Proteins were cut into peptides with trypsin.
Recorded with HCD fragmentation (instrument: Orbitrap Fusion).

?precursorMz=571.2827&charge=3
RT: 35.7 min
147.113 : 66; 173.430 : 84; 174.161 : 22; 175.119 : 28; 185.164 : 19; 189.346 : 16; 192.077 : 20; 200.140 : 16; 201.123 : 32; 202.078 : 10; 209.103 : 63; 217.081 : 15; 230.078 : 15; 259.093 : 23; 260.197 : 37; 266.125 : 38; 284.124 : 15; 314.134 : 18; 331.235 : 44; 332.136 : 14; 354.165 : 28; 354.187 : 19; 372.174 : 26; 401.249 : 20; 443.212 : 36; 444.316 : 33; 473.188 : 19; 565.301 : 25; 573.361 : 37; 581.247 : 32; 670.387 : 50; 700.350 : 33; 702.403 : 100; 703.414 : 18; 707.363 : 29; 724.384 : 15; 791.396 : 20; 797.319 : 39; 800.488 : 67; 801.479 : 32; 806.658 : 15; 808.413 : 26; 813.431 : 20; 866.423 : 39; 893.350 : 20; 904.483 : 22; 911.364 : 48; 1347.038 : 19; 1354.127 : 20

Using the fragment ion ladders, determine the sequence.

From precursor m/z 571.2827 and charge 3+, the neutral mass comes to 1710.826 Da.

From a start of water plus a proton (19.018), the y ions read from the C-terminal end:
y1 147.113: +128.095 = K
y2 260.197: +113.084 = L/I
y3 331.235: +71.038 = A
y4 444.316: +113.081 = L/I
y5 573.361: +129.045 = E
y6 702.403: +129.042 = E
y7 801.479: +99.076 = V
From the last y ion up to MH+: 910.35 = residues left unassigned

Beginning at a proton (1.007), read the b ions from the N-terminus:
b2 209.103: +208.096 = a gap (could be A + H, in either order)
b3 266.125: +57.022 = G
b5 581.247: +315.122 = a gap (could be E + W, in either order)
b7 797.319: +216.072 = a gap (could be D + T, or E + S, in either order)
b8 911.364: +114.045 = N

Reading, N- to C-terminus: <208.096>G<315.122><216.072>NVEELALK (unresolved stretches are given as masses). Each L may be isoleucine.

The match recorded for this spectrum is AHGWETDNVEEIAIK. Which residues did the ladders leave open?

- AH: calculated 208.096, observed 208.096
- WE: calculated 315.122, observed 315.122
- TD: calculated 216.075, observed 216.072
Calculated mass 1710.821 Da; observed 1710.826 Da.

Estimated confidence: firm
Annotation: {"y1": 147.113, "b2": 209.103, "y2": 260.197, "b3": 266.125, "y3": 331.235, "int(EEI-H2O)": 354.165, "int(EEI)": 372.174, "int(EEIA)": 443.212, "y4": 444.316, "y5": 573.361, "b5": 581.247, "y6": 702.403, "b7": 797.319, "y7": 801.479, "b8-H2O": 893.350, "b8": 911.364}